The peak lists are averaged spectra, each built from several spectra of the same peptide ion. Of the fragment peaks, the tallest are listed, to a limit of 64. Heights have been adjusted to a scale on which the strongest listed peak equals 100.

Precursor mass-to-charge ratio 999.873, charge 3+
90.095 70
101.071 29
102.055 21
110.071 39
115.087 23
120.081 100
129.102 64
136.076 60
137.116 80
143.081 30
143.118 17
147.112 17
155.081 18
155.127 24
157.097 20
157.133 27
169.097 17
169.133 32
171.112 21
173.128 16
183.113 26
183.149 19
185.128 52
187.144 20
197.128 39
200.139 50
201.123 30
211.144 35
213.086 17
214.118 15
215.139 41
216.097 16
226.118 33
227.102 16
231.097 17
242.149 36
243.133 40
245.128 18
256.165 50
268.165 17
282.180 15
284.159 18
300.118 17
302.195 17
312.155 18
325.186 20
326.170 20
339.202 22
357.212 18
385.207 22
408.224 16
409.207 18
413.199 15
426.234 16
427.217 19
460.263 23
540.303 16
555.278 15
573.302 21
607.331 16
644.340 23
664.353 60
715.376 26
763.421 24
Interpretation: GVLNDLAK[Label:13C(6)15N(2)]QEGNVILFIDELHTMVGAGK[Label:13C(6)15N(2)] [0.60]; else none of these [0.40]
Marked peaks:
90.095 70 ?
101.071 29 immonium Q
102.055 21 immonium E
110.071 39 immonium H
115.087 23 ?
120.081 100 immonium F
129.102 64 a(2)
136.076 60 ?
137.116 80 y(1)-H2O
143.081 30 ?
143.118 17 ?
147.112 17 ?
155.081 18 ?
155.127 24 y(1)
157.097 20 b(2)
157.133 27 ?
169.097 17 ?
169.133 32 ?
171.112 21 ?
173.128 16 ?
183.113 26 ?
183.149 19 ?
185.128 52 ?
187.144 20 ?
197.128 39 ?
200.139 50 ?
201.123 30 ?
211.144 35 ?
213.086 17 ?
214.118 15 ?
215.139 41 ?
216.097 16 ?
226.118 33 ?
227.102 16 ?
231.097 17 ?
242.149 36 ?
243.133 40 ?
245.128 18 ?
256.165 50 ?
268.165 17 ?
282.180 15 ?
284.159 18 ?
300.118 17 ?
302.195 17 ?
312.155 18 ?
325.186 20 ?
326.170 20 ?
339.202 22 ?
357.212 18 ?
385.207 22 ?
408.224 16 ?
409.207 18 ?
413.199 15 ?
426.234 16 ?
427.217 19 ?
460.263 23 ?
540.303 16 ?
555.278 15 ?
573.302 21 ?
607.331 16 ?
644.340 23 ?
664.353 60 ?
715.376 26 ?
763.421 24 ?

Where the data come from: The sample was sourced from Escherichia coli. Acquired with HCD fragmentation.